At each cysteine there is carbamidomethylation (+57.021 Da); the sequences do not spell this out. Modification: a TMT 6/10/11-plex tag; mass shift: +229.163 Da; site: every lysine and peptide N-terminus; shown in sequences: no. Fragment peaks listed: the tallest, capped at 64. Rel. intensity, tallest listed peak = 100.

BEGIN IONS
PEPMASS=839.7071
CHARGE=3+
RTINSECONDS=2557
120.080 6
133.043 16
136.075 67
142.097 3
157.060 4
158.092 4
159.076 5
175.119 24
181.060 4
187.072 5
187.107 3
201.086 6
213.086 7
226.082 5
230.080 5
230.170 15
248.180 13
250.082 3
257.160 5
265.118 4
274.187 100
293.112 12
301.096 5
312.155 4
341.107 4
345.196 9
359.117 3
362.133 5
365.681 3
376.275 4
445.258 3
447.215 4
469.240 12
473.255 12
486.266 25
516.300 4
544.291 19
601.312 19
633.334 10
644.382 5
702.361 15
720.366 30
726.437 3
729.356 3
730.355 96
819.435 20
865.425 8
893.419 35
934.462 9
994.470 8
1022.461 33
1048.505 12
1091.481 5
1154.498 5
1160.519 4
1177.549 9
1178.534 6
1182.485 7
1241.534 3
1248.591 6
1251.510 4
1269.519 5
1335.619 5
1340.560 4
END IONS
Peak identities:
- y1 +R, 175.119
- y2 +V, 274.187
- y4 +PD, 486.266
- y5 +F, 633.334
- y6 +S, 720.366
- y7 +V, 819.435
- y8 +D, 934.462
- y9 +N, 1048.505
- y10 +E, 1177.549
- y11 +A, 1248.591
- y12 +S, 1335.619
- b1 +D, 345.196
- b2 +Q, 473.255
- b3 +A, 544.291
- b4 +G, 601.312
- b5 +E, 730.355
- b6 +Y, 893.419
- b7 +E, 1022.461
- b8 +C, 1182.485
- b9 +S, 1269.519
- b10 +A, 1340.560
- y1-NH3, 158.092
- y2-NH3, 257.160
- y4-NH3, 469.240
- y6-H2O, 702.361
- y10-NH3, 1160.519
- b9-H2O, 1251.510
- a2, 445.258
- a3, 516.300
- a6, 865.425
- a7, 994.470
- a8, 1154.498
- a9, 1241.534
- int. SA, 159.076
- int. GE, 187.072
- int. VS, 187.107
- int. AE, 201.086
- int. PD, 213.086
- int. EY-CO, 265.118
- int. EY, 293.112
- int. PDV, 312.155
- int. END-H2O, 341.107
- int. END, 359.117
- F immonium, 120.080
- C(cam) immonium, 133.043
- Y immonium, 136.075
- cleaved tag, 230.170
Peptide: DQAGEYECSAENDVSFPDVR 99%
Monoisotopic mass: 2516.0965 Da; Intensity explained: 90%; Bonds covered: 18 of 19; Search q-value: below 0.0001; Neutral mass: 2516.099 Da; Order not fixed by the main ion series: P17-D18

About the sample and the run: Organism of origin: Homo sapiens. Conditions of this sample: strain: SaOS-2; material: osteosarcoma cells; tmt mix: MST4 overexpression and empty vector control, three replicates each. Protein digestion was performed with trypsin. Peptides were fragmented with HCD and the spectra were recorded on Orbitrap Fusion.